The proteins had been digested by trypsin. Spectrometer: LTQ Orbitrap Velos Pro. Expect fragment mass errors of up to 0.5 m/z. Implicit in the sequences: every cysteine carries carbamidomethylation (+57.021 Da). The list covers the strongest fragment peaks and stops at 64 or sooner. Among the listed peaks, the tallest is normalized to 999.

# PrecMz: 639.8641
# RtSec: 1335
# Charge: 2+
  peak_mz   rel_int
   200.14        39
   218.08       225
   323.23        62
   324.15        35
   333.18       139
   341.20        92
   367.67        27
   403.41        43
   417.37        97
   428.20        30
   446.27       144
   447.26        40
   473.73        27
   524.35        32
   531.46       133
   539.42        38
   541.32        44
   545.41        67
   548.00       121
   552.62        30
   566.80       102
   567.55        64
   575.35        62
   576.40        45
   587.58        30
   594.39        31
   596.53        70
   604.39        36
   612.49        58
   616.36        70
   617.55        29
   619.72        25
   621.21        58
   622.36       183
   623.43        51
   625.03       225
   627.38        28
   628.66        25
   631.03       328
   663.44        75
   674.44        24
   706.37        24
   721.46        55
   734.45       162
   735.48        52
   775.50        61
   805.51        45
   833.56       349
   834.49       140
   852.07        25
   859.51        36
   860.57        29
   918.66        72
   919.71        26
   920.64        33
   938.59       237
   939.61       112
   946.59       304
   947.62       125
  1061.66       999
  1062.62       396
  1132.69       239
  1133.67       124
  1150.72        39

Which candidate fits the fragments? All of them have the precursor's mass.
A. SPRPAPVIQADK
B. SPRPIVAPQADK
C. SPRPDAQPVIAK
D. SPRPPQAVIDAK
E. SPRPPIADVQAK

D
b and y ion matches: 9 for A, 10 for B, 9 for C, 20 for D and 12 for E.

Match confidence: firm, 99%
Fragment matches: 218.08: y2+, 333.18: y3+, 446.27: y4+, 545.41: y5+, 616.36: y6+, 938.59: y9+, 548.00: y10++, 596.53: y11++, 341.20: b3+, 663.44: b6+, 734.45: b7+, 833.56: b8+, 417.37: b8++, 946.59: b9+, 1061.66: b10+, 531.46: b10++, 1132.69: b11+, 566.80: b11++, 200.14: y2-H2O+, 920.64: y9-H2O+, 323.23: b3-H2O+, 805.51: a8+, 631.03: p-H2O++, 447.26: y4+ isotope, 617.55: y6+ isotope, 735.48: b7+ isotope, 834.49: b8+ isotope, 939.61: y9+ isotope, 947.62: b9+ isotope, 1062.62: b10+ isotope, 1133.67: b11+ isotope